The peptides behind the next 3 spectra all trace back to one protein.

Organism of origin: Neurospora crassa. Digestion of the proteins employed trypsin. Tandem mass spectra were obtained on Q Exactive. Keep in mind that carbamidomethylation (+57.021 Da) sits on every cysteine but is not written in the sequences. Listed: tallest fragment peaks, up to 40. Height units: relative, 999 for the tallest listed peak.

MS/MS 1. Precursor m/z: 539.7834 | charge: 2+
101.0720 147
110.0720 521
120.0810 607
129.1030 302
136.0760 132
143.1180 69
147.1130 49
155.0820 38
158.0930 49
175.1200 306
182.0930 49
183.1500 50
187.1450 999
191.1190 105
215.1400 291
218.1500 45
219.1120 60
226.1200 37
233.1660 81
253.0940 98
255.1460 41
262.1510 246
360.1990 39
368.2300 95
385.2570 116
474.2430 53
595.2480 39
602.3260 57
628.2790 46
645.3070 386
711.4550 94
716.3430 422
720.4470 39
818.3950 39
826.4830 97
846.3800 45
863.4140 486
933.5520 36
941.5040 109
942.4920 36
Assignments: y(1) 175.1200, y(3) 385.2570, y(7) 711.4550, y(8) 826.4830, y(9) 941.5040, b(2) 253.0940, b(6) 595.2480, y(1)-17 158.0930, y(3)-17 368.2300, Imm-H 110.0720
Best candidate: HDN(+0.98)GAVVPLR
Confidence in the match: almost certain, 99%

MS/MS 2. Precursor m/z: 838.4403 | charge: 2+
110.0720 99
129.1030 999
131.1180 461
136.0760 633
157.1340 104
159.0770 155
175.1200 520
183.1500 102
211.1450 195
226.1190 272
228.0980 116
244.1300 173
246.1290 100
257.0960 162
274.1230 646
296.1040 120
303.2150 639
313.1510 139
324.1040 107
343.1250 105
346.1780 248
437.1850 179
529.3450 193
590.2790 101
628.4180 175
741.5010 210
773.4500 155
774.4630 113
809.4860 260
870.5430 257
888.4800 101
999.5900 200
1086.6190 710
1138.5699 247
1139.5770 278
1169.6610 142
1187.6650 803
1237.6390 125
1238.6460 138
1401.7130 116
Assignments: y(1) 175.1200, y(4) 529.3450, y(5) 628.4180, y(6) 741.5010, y(7) 870.5430, y(8) 999.5900, y(9) 1086.6190, y(10) 1187.6650, b(2) 159.0770, b(6) 590.2790, y(10)-18 1169.6610, b(3)-18 228.0980, b(4)-18 343.1250
Best candidate: GTSDKTSEELVQIIR
Confidence in the match: almost certain, 99%

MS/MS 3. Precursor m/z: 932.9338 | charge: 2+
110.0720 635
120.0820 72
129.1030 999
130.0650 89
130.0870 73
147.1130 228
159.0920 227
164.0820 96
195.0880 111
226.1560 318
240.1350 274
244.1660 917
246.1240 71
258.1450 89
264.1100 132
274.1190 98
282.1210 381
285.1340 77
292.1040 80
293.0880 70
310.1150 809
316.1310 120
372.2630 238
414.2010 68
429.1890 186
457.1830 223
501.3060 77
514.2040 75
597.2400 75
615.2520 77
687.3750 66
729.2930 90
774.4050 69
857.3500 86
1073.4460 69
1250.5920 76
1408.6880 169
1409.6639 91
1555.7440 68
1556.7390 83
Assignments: y(1) 147.1130, y(2) 244.1660, y(3) 372.2630, y(4) 501.3060, y(5) 687.3750, y(6) 774.4050, y(10) 1250.5920, y(12) 1408.6880, y(13) 1555.7440, b(3) 310.1150, b(4) 457.1830, b(5) 514.2040, b(6) 615.2520, b(7) 729.2930, b(8) 857.3500, b(8)^2+ 429.1890, y(1)-18 129.1030, y(1)-17 130.0870, y(2)-18 226.1560, b(3)-18 292.1040, b(3)-17 293.0880, b(6)-18 597.2400, b(10)-18 1073.4460, a(3) 282.1210, internal GH 195.0880, internal EK-18 240.1350, internal SW-28 246.1240, internal EK 258.1450, internal SW 274.1190, internal HF 285.1340, internal WE 316.1310, Imm-H 110.0720, Imm-F 120.0820, Imm-W 159.0920, y(13) M+1 1556.7390
Best candidate: N(+0.98)GHFGTNQSFSWEKPK
Confidence in the match: highly likely, 95%

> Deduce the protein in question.
S-adenosylmethionine synthase (eth-1, P48466).

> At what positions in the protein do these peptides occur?
HDNGAVVPLR (189-198), GTSDKTSEELVQIIR (335-349), NGHFGTNQSFSWEKPK (376-391).

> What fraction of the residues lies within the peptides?
41 of the 395 residues, or 10%.